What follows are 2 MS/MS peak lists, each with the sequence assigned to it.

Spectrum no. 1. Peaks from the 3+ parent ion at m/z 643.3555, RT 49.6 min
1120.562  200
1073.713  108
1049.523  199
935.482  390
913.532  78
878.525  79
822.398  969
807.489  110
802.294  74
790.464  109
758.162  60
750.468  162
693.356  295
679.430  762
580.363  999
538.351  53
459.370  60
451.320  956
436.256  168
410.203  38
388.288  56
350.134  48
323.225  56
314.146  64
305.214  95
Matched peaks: 580.36 = y2 | 822.40 = b4 | 451.32 = y1 | 679.43 = y3 | 935.48 = b5 | 693.36 = b3 | 1120.56 = b7 | 1049.52 = b6 | 436.26 = b1 | 807.49 = y4 | 790.46 = y4-NH3 | 305.21 = tag ion | 878.53 = y5 | 314.15 = NAQ internal
Candidates:
1. [TMTpro]-MQEELNAQVEK[TMTpro] with an M+1 precursor [secure, 99%]
Monoisotopic mass: 1926.0378 Da
Source protein: Selenoprotein S (SELENOS, Q9BQE4)
Position in protein: 89-99
Precursor neutral mass: 1927.045 Da (M+1 peak)
Order not fixed by the main ion series: Q2-E3

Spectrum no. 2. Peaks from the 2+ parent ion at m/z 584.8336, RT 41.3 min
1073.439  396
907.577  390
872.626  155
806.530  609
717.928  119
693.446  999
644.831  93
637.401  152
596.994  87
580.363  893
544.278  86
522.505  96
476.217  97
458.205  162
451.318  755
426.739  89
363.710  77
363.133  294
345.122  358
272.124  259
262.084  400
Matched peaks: 693.45 = y3 | 580.36 = y2 | 451.32 = y1 | 806.53 = y4 | 262.08 = b2 | 907.58 = y5 | 345.12 = b3-H2O | 363.13 = b3 | 458.21 = b4-H2O | 476.22 = b4
Candidates:
1. TC[Carbamidomethyl]TLLEK[TMTpro] [secure, 99%]
Monoisotopic mass: 1167.6494 Da
Error: +2.8 ppm
Source protein: Aspartyl/asparaginyl beta-hydroxylase (ASPH, Q12797)
Position in protein: 647-653
Precursor neutral mass: 1167.653 Da
Order not fixed by the main ion series: T1-C2

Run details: This one is from Homo sapiens. The study asks how cancer-associated fibroblasts make EML4-ALK-driven non-small cell lung cancer cells resistant to ALK kinase inhibitors. Cell-type-specific labelling with amino acid precursors (CTAP) was combined with TMTpro 16-plex expression proteomics to compare cancer cells in monoculture and in coculture with fibroblasts, treated with vehicle (DMSO) or an ALK inhibitor, with 4 replicates each. All runs here are high-pH fractions of one multiplexed pool. Urea lysis, reduction/alkylation, Lys-C digestion, TMTpro 16-plex labelling, pooling, high-pH reversed-phase fractionation into 24 concatenated fractions; nanoLC C18 120-min gradient, Q Exactive HF-X, top-20 DDA. Experimental condition: run type: fraction series; extract: whole proteome (no phospho-enrichment); tmt channels: vehicle (DMSO) or ALK inhibitor (AL1), monoculture or coculture with fibroblasts, 4 replicates each; fraction: 09.